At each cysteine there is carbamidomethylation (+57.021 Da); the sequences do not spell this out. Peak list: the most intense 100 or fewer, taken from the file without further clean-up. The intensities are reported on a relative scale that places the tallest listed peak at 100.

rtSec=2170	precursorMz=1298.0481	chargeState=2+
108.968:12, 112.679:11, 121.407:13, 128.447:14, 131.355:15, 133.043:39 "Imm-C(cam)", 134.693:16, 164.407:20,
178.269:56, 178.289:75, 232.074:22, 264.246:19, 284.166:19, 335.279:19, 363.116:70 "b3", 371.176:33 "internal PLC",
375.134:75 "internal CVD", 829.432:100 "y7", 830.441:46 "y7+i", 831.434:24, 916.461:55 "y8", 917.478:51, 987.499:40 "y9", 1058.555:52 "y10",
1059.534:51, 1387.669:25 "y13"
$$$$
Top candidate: MACVDINECDEAEAASPLCVNAR
Estimated confidence: 90%
Mods: only the fixed ones | Theoretical neutral mass: 2594.0869 Da | Mass error: -2.0 ppm | Backbone bonds with an ion: 6 of 22 | Organism: Homo sapiens | Neutral mass: 2594.082 Da

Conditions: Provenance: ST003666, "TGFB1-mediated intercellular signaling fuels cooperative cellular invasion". Taxon: Homo sapiens. Experimental condition: material: conditioned medium; strain: follower subpopulation. Enzyme: trypsin. Mass spectrometer Thermo Orbitrap Fusion Lumos Tribrid, fragmentation HCD.